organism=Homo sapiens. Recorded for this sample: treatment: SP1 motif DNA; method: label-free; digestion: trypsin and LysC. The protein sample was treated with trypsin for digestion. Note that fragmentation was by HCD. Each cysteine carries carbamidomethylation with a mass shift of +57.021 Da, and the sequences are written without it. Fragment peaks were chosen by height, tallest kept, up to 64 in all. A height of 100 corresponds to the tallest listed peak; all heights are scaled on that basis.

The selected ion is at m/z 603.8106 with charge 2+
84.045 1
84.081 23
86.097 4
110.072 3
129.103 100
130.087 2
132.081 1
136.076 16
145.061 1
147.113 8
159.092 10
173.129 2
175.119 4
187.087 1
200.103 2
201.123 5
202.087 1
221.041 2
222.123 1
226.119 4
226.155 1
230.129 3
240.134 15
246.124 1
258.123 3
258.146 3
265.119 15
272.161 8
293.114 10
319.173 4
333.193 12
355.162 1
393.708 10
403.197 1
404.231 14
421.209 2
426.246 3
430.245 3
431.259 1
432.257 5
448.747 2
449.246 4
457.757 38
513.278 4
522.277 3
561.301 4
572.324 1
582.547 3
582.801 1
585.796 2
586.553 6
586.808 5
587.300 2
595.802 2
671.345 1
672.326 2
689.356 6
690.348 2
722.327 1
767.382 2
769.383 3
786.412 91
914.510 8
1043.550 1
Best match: YEKPQELSGR, 0.99
PTMs: none
Elemental formula: C52H83N15O18
Monoisotopic mass: 1205.6041 Da
Error: +2.1 ppm
Explained intensity: 59%
Cleavages seen: 8 of 9
Protein match: Lysine-specific demethylase 2B (KDM2B, Q8NHM5)
Protein positions: 806-815
Organism: Homo sapiens
Order not fixed by the main ion series: S8-G9
Assignments: 786.412 y7, 457.757 y8^2, 84.081 immonium K-NH3, 136.076 immonium Y, 240.134 int. EK-H2O, 265.119 a2, 293.114 b2, 393.708 y7^2, 914.510 y8, 689.356 y6, 201.123 int. LS, 432.257 y4, 175.119 y1, 561.301 y5, 513.278 y9-H2O^2, 449.246 y8-NH3^2, 86.097 immonium L/I, 226.119 int. PQ, 319.173 y3, 522.277 y9^2, 769.383 y7-NH3, 258.146 int. EK, 173.129 int. LS-CO, 421.209 b3, 672.326 y6-NH3, 448.747 y8-H2O^2, 226.155 int. KP, 84.045 immonium E-H2O, 403.197 b3-H2O, 1043.550 y9, 671.345 y6-H2O, 355.162 int. PQE, 145.061 int. SG